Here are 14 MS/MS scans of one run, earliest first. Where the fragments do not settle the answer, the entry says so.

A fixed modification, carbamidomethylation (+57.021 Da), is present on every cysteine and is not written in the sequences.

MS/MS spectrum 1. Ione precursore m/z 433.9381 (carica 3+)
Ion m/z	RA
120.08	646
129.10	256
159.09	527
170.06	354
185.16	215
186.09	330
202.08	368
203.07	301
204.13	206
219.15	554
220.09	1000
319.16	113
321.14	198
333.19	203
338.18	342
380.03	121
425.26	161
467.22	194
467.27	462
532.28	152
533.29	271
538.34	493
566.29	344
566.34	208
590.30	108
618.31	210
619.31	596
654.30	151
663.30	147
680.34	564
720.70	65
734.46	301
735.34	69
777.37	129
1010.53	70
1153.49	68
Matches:
  RPVNVPVLHLR, probability 0.90
Mass error: -0.8 ppm | Share of listed intensity explained: 15% | Bond coverage: 4 of 10 | Protein match: Epoxide hydrolase EphE (ephE, I7FMD4) | Protein's organism: Mycolicibacterium smegmatis
Fragment matches:
| m/z | ion |
|---|---|
| 425.26 | y3 |
| 467.27 | b4 |
| 538.34 | y4 |
| 566.34 | b5 |
| 734.46 | y6 |

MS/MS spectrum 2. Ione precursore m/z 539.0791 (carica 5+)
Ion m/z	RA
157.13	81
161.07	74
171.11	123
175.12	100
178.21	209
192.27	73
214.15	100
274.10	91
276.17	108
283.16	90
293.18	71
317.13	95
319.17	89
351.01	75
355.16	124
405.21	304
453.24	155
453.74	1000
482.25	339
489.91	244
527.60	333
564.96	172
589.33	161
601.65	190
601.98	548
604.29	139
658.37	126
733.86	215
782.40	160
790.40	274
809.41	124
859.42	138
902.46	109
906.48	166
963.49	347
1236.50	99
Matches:
  GMQIGLDGVQLLGGHGYTKEHPVER, probability 0.90
Mass error: -0.3 ppm | Share of listed intensity explained: 22% | Bond coverage: 7 of 24
Fragment matches:
| m/z | ion |
|---|---|
| 161.07 | a2 |
| 175.12 | y1 |
| 317.13 | b3 |
| 319.17 | y5 2+ |
| 564.96 | y15 3+ |
| 733.86 | y13 2+ |
| 790.40 | y14 2+ |
| 902.46 | y16-NH3 2+ |
| 963.49 | b19 2+ |

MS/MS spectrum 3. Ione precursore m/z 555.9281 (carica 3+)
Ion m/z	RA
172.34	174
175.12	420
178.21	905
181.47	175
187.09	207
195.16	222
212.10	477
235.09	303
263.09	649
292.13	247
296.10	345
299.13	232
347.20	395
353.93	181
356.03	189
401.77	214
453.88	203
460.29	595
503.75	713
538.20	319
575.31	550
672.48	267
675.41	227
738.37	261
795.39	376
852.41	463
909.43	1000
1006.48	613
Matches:
  MMVPNSPGGGYDLTAR, probability 0.99
Mass error: -1.6 ppm | Share of listed intensity explained: 65% | Bond coverage: 10 of 15
Fragment matches:
| m/z | ion |
|---|---|
| 175.12 | y1 |
| 212.10 | internal PN |
| 235.09 | a2 |
| 263.09 | b2 |
| 299.13 | internal PNS |
| 347.20 | y3 |
| 460.29 | y4 |
| 503.75 | y10 2+ |
| 575.31 | y5 |
| 738.37 | y6 |
| 795.39 | y7 |
| 852.41 | y8 |
| 909.43 | y9 |
| 1006.48 | y10 |

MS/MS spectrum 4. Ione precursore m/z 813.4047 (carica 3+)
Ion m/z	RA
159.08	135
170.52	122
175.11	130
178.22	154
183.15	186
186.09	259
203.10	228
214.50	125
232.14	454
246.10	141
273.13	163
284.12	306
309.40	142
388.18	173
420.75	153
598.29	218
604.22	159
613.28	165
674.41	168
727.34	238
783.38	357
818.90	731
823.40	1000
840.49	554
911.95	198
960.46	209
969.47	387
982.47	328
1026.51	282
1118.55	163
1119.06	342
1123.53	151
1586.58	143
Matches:
  TTGQLDSVAIESLYHPQPGPDGR, probability 0.99
Mass error: +2.0 ppm | Share of listed intensity explained: 55% | Bond coverage: 10 of 22
Fragment matches:
| m/z | ion |
|---|---|
| 159.08 | internal TG |
| 175.11 | a2 |
| 186.09 | internal GQ |
| 203.10 | b2 |
| 232.14 | y2 |
| 388.18 | b4 |
| 598.29 | y6 |
| 783.38 | y14 2+ |
| 818.90 | y15 2+ |
| 823.40 | y8 |
| 911.95 | y17 2+ |
| 960.46 | y9 |
| 1118.55 | y21 2+ |
| 1119.06 | y21 2+ 13C |
| 1123.53 | y10 |

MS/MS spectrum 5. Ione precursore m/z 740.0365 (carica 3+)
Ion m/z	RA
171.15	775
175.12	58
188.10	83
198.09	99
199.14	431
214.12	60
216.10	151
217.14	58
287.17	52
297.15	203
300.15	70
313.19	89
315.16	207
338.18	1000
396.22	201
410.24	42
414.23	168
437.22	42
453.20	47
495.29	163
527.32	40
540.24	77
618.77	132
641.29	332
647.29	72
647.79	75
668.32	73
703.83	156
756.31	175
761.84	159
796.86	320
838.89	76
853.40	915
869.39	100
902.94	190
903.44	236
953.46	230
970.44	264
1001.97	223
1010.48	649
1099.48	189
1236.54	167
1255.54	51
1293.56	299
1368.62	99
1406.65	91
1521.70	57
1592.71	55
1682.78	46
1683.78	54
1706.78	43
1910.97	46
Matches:
  VVNTVLADLGHETLDTSDYR, probability 0.99
Mass error: -1.7 ppm | Share of listed intensity explained: 90% | Bond coverage: 17 of 19 | Protein match: S-adenosylmethionine synthase (metK, A0QWT3) | Protein's organism: Mycolicibacterium smegmatis
Fragment matches:
| m/z | ion |
|---|---|
| 171.15 | a2 |
| 175.12 | y1 |
| 188.10 | internal NT-CO |
| 198.09 | internal NT-H2O |
| 199.14 | b2 |
| 214.12 | internal VN |
| 216.10 | internal NT |
| 297.15 | internal VNT-H2O |
| 300.15 | internal LAD |
| 313.19 | b3 |
| 315.16 | internal VNT |
| 338.18 | y2 |
| 396.22 | b4-H2O |
| 414.23 | b4 |
| 453.20 | y3 |
| 495.29 | b5-H2O |
| 540.24 | y4 |
| 618.77 | y10 2+ |
| 641.29 | y5 |
| 647.29 | y11 2+ |
| 647.79 | y11 2+ 13C |
| 703.83 | y12 2+ |
| 756.31 | y6 |
| 796.86 | y14 2+ |
| 853.40 | y15 2+ |
| 869.39 | y7 |
| 902.94 | y16 2+ |
| 903.44 | y16 2+ 13C |
| 953.46 | y17 2+ |
| 970.44 | y8 |
| 1001.97 | y18-NH3 2+ |
| 1010.48 | y18 2+ |
| 1099.48 | y9 |
| 1236.54 | y10 |
| 1293.56 | y11 |
| 1406.65 | y12 |
| 1592.71 | y14 |

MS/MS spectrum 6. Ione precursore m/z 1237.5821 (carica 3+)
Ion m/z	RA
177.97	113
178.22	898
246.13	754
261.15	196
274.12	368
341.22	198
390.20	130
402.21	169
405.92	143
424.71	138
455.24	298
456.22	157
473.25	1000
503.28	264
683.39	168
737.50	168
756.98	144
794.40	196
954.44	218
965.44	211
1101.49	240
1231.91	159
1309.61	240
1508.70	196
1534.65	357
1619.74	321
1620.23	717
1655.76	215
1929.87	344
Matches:
  CLKAPILSDSSCKSAYPGQITSNMFCAGYLEGGK, probability 0.90
Mass error: -0.1 ppm | Share of listed intensity explained: 72% | Bond coverage: 12 of 33 | Protein match: Serine protease 1 (PRSS1, P00760) | Protein's organism: Bos taurus
Fragment matches:
| m/z | ion |
|---|---|
| 246.13 | a2 |
| 261.15 | y3 |
| 274.12 | b2 |
| 390.20 | y4 |
| 402.21 | b3 |
| 455.24 | b4-H2O |
| 456.22 | b4-NH3 |
| 473.25 | b4 |
| 503.28 | y5 |
| 683.39 | b6 |
| 794.40 | y8 |
| 954.44 | y9 |
| 965.44 | y18 2+ |
| 1101.49 | y10 |
| 1231.91 | p-NH3 3+ |
| 1534.65 | y14 |
| 1619.74 | y30 2+ |
| 1620.23 | y30 2+ 13C |
| 1929.87 | y18 |

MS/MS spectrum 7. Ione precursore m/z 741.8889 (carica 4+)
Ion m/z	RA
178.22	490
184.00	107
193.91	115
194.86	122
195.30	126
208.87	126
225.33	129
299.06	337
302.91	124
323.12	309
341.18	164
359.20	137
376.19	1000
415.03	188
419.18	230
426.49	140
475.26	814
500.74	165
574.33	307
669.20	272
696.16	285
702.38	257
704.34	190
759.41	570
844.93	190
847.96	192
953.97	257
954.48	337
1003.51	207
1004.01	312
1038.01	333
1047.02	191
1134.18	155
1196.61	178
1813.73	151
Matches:
  ADTVYCLTPLHHQSGLLVSLGGAVVGGSR, probability 0.90
Mass error: -0.8 ppm | Share of listed intensity explained: 50% | Bond coverage: 8 of 28
Fragment matches:
| m/z | ion |
|---|---|
| 376.19 | y4 |
| 475.26 | y5 |
| 574.33 | y6 |
| 702.38 | y8 |
| 759.41 | y9 |
| 953.97 | b17 2+ |
| 954.48 | b17 2+ 13C |
| 1003.51 | b18 2+ |
| 1004.01 | b18 2+ 13C |
| 1038.01 | b19-H2O 2+ |
| 1047.02 | b19 2+ |

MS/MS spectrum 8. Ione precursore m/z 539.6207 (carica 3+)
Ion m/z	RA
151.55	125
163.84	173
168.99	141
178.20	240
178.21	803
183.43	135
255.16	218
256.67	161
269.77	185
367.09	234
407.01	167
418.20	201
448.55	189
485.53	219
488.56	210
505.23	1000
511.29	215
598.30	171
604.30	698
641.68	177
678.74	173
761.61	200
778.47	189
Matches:
  ELLATSLDAVVSQDR, probability 0.60
Fragment matches:
| m/z | ion |
|---|---|
| 418.20 | y3 |
| 505.23 | y4 |
| 604.30 | y5 |

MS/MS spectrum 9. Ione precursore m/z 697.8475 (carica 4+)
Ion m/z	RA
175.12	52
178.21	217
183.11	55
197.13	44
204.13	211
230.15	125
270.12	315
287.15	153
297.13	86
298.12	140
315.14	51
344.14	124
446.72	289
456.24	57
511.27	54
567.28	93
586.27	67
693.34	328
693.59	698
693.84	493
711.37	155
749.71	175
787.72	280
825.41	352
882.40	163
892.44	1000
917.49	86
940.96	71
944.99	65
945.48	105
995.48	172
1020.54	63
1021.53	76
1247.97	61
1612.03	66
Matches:
  QWLDDLELKESFYTKPVEYAEGK, probability 0.90
Mass error: -1.2 ppm | Share of listed intensity explained: 78% | Bond coverage: 7 of 22 | Protein match: Hydrogenase-2, large subunit (hybC, A0QUM7) | Protein's organism: Mycolicibacterium smegmatis
Fragment matches:
| m/z | ion |
|---|---|
| 197.13 | internal PV |
| 204.13 | y2 |
| 230.15 | internal TK |
| 287.15 | a2 |
| 297.13 | b2-H2O |
| 298.12 | b2-NH3 |
| 315.14 | b2 |
| 344.14 | internal LDD |
| 446.72 | y8 2+ |
| 567.28 | y5 |
| 693.34 | p-H2O 4+ |
| 693.59 | p-NH3 4+ |
| 693.84 | p-NH3 4+ 13C |
| 787.72 | y20 3+ |
| 825.41 | y21 3+ |
| 882.40 | b7-H2O |
| 892.44 | y8 |
| 944.99 | y16 2+ |
| 945.48 | y16 2+ 13C |
| 995.48 | b8-H2O |
| 1020.54 | y9 |
| 1021.53 | y9 13C |

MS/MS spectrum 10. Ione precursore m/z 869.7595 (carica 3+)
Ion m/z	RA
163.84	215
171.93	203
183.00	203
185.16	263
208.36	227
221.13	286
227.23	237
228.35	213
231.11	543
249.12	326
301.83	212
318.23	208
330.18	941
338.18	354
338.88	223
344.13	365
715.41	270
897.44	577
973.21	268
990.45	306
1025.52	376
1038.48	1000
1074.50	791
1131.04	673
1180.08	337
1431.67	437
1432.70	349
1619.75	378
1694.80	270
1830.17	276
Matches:
  FTVIAPDMIGMGFSDKPVAYEYR, probability 0.90
Mass error: +0.7 ppm | Share of listed intensity explained: 49% | Bond coverage: 6 of 22 | Protein match: Alpha/beta hydrolase fold (MSMEG_2777, A0QW20) | Protein's organism: Mycolicibacterium smegmatis
Fragment matches:
| m/z | ion |
|---|---|
| 221.13 | a2 |
| 231.11 | b2-H2O |
| 249.12 | b2 |
| 330.18 | b3-H2O |
| 338.18 | y2 |
| 344.13 | internal PDM |
| 897.44 | y7 |
| 1038.48 | y18 2+ |
| 1180.08 | y21 2+ |
| 1431.67 | y12 |
| 1619.75 | y14 |

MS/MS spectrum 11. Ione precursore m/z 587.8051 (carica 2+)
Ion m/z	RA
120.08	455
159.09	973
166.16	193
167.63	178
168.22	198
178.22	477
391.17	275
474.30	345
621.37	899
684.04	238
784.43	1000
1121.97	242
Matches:
  FGWYFLVSR, probability 0.90
Mass error: -1.2 ppm | Share of listed intensity explained: 72% | Bond coverage: 3 of 8 | Protein match: Galactofuranosyltransferase GlfT1 (glfT1, A0R5Z2) | Protein's organism: Mycolicibacterium smegmatis
Fragment matches:
| m/z | ion |
|---|---|
| 120.08 | imm. F |
| 159.09 | imm. W |
| 391.17 | b3 |
| 474.30 | y4 |
| 621.37 | y5 |
| 784.43 | y6 |

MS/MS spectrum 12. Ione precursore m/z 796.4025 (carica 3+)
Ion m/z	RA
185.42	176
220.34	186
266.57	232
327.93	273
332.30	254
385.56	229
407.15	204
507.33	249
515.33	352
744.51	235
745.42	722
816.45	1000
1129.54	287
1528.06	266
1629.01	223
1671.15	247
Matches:
  LGADEIVNSTEIDDVATEIVQR, probability 0.60
Fragment matches:
| m/z | ion |
|---|---|
| 515.33 | y4 |
| 745.42 | y6 |
| 816.45 | y7 |
| 1129.54 | b11 |

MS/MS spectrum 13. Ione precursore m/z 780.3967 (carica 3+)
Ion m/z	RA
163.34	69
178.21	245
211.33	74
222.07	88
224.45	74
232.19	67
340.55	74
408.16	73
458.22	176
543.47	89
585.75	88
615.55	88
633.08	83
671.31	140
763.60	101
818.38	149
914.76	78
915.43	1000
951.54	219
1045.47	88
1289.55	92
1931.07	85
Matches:
  GLPVEKDLVVNMEPFFDAYR, probability 0.90
Mass error: +0.6 ppm | Share of listed intensity explained: 55% | Bond coverage: 5 of 19 | Protein match: succinate dehydrogenase (sdhB, I7G4J1) | Protein's organism: Mycolicibacterium smegmatis
Fragment matches:
| m/z | ion |
|---|---|
| 458.22 | y7 2+ |
| 671.31 | y5 |
| 818.38 | y6 |
| 915.43 | y7 |
| 951.54 | b9 |
| 1289.55 | y10 |

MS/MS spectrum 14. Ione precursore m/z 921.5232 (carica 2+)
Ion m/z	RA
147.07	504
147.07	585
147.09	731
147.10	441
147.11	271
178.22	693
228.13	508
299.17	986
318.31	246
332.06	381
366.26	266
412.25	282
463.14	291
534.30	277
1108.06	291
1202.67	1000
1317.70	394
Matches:
  INALLDPGSFIEIGALAK, probability 0.90
Mass error: +1.1 ppm | Share of listed intensity explained: 42% | Bond coverage: 6 of 17 | Protein match: Propionyl-CoA carboxylase beta chain (MSMEG_6391, A0R616) | Protein's organism: Mycolicibacterium smegmatis
Fragment matches:
| m/z | ion |
|---|---|
| 147.11 | y1 |
| 228.13 | b2 |
| 299.17 | b3 |
| 412.25 | b4 |
| 1202.67 | y12 |
| 1317.70 | y13 |

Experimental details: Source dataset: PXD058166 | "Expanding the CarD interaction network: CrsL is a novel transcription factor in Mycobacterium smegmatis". Organism of origin: Mycolicibacterium smegmatis. Recorded for this sample: material: cells; genotype: CarD-FLAG; treatment: anhydrotetracycline induction; dose: 1 ng/mL anhydrotetracycline; time: stationary phase (24 h); medium: Middlebrook 7H9 with 0.2% glycerol and 0.05% Tween 80; extract: anti-FLAG immunoprecipitation eluate. The protease here was trypsin. Instrument: Orbitrap Fusion Lumos (fragmentation by HCD).